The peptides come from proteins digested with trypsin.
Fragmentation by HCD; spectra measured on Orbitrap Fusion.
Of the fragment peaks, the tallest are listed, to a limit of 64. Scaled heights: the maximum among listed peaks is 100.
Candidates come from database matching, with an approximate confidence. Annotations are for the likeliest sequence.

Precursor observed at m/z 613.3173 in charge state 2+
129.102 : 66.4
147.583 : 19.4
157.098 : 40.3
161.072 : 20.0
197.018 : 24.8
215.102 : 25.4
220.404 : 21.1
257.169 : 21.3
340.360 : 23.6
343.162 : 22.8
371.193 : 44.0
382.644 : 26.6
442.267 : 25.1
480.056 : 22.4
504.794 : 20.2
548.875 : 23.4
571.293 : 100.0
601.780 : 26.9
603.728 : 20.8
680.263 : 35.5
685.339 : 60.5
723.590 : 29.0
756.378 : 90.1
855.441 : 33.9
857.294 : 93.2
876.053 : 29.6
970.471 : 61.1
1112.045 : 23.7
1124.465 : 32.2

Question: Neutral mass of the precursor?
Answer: Multiplying (m/z − 1.00728) by 2 gives a neutral mass of 1224.620 Da.

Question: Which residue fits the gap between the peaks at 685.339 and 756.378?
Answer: Spacing 71.039 -> alanine (A), residue mass 71.037.

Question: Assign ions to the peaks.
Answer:
y5: 571.293
y6: 685.339
y7: 756.378
y8: 855.441
y9: 970.471
b2: 157.098
b4: 371.193
a2: 129.102
internal VD: 215.102

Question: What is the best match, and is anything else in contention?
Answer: GVVDVANPANNR
Confidence in the match: 0.99

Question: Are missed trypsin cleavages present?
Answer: The peptide contains none.

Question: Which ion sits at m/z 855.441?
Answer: The identity of the m/z 855.441 peak is y8: the last 8 residues (VANPANNR), charge 1+.

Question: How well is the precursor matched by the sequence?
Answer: Error -0.9 ppm vs. calculated m/z 613.3178.